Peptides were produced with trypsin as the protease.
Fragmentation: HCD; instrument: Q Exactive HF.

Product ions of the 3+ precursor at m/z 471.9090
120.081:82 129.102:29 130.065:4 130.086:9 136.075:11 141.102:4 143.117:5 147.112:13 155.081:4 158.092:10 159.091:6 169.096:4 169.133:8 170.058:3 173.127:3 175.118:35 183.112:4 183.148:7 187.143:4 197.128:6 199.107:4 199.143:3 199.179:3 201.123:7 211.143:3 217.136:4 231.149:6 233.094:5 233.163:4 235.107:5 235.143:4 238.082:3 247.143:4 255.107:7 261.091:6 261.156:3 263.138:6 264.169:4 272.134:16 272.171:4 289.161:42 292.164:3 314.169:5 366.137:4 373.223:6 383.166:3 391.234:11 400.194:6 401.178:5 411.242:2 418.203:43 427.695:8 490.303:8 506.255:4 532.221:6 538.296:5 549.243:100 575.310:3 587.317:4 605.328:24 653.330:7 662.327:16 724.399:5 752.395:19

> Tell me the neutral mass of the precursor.
From (m/z − 1.00728) × 3 we get 1412.705 Da.

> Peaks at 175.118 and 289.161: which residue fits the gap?
Measured gap 114.043 versus residue mass 114.043: a match to asparagine (N).

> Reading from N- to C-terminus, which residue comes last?
Arginine, symbol R.

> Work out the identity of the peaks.
m/z 175.118: y_1 +R
m/z 289.161: y_2 +N
m/z 418.203: y_3 +E
m/z 549.243: y_4 +M
m/z 662.327: y_5 +L
m/z 292.164: b_2 +KY
m/z 391.234: b_3 +V
m/z 490.303: b_4 +V
m/z 605.328: b_5 +D
m/z 752.395: b_6 +F
m/z 158.092: y_1-NH3
m/z 272.134: y_2-NH3
m/z 400.194: y_3-H2O
m/z 401.178: y_3-NH3
m/z 532.221: y_4-NH3
m/z 373.223: b_3-H2O
m/z 587.317: b_5-H2O
m/z 264.169: a_2
m/z 724.399: a_6
m/z 199.143: internal-VV
m/z 233.094: internal-ME-CO
m/z 235.143: internal-YV-CO
m/z 261.091: internal-ME
m/z 263.138: internal-YV
m/z 314.169: internal-VVD
m/z 120.081: F immonium
m/z 136.075: Y immonium

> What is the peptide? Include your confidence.
KYVVDFLMENR (confidence 99%)

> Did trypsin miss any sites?
Yes, 1; the enzyme did not cut after K1.

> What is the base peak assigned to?
The peak at m/z 549.243 comes from y_4, that is, the last 4 residues (MENR), charge 1+.

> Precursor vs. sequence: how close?
Compared with the calculated m/z (471.9114), the error amounts to -5.0 ppm.